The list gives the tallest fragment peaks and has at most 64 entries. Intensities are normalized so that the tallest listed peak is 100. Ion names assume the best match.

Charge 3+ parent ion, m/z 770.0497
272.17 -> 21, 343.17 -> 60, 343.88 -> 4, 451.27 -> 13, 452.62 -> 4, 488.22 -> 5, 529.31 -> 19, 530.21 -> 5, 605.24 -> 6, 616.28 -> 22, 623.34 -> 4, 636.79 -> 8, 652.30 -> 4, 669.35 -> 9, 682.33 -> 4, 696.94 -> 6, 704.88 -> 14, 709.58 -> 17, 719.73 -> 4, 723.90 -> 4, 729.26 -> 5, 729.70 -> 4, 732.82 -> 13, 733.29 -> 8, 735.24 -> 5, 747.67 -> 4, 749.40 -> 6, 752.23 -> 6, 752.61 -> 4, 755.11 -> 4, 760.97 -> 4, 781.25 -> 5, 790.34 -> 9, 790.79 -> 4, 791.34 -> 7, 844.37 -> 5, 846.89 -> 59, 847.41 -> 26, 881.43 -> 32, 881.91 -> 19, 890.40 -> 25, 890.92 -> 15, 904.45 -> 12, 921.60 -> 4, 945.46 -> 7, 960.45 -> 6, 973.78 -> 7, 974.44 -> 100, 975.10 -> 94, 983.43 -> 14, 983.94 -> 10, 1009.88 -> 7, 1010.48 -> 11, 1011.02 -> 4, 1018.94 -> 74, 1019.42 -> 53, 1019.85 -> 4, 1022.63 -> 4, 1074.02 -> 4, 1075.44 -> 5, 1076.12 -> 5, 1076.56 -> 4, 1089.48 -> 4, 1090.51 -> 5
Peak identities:
272.17,y2 +PR
343.17,y3 +A
529.31,y4 +W
616.28,y5 +S
844.37,y7 +DL
605.24,b2 +(tmtpro)-NW
904.45,b5 +DAL
1090.51,b7 +AD
682.33,b9^2 +C(cam)L
732.82,b10^2 +T
790.34,b11^2 +D
846.89,b12^2 +L
890.40,b13^2 +S
983.43,b14^2 +W
1018.94,b15^2 +A
881.43,b13-H2O^2
974.44,b14-H2O^2
1010.48,b15-H2O^2 or b15-NH3^2
530.21,y4+i
Candidate: (tmtpro)-NWDALADC(cam)LTDLSWAPR [confident, 99%]
Modified residues: a TMTpro tag on the N-terminus and carbamidomethylation on C8; Chemical formula: C96[13C]7H155N25[15N]2O31S; Theoretical neutral mass: 2307.1279 Da; Share of listed intensity explained: 53%; From protein: Barstar (barnase inhibitor) domain-containing protein (KY5_1243c, A0A291Q3F7); Protein positions: 54-70; Organism: Streptomyces formicae; Residues whose order the peaks leave open: N1-W2, D3-L5, A6-D7, C8-L9, P16-R17

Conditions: The biological material was derived from Streptomyces formicae. Sample details: material: whole-cell biomass; medium: SFM agar; time: 5 days growth. The protease here was trypsin. Measured on Orbitrap Eclipse (CID). Fragment tolerance: 0.5 m/z.